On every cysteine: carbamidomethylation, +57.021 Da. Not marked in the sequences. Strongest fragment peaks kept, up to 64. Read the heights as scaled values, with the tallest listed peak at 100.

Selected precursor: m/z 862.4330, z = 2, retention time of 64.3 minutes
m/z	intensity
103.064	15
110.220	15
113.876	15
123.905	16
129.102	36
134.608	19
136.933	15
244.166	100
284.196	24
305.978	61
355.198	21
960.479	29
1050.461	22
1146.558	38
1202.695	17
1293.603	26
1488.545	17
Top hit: LGLM(ox)FWTDWGKEPK (confidence 90%)
Elemental formula: C82H118N18O21S; Calculated mass: 1722.8440 Da; Error: +4.3 ppm; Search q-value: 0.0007; Protein match: Low-density lipoprotein receptor-related protein 2 (LRP2, P98164); Position in protein: 4196-4209; Taxon: Homo sapiens; Residues whose order the peaks leave open: L1-L3, M4-F5, T7-E12, P13-K14
Ion assignments:
ion	m/z
y1-H2O	129.102
y2	244.166
b3	284.196
y3-H2O	355.198
y8	960.479
y9	1146.558

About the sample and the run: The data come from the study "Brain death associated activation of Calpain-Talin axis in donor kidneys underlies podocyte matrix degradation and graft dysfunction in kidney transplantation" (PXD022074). Biological source: Homo sapiens. Experimental condition: run type: fraction series; material: kidney cortex biopsy, pooled; fraction: gel slice 01. Digest: trypsin. Instrument used: Q Exactive HF.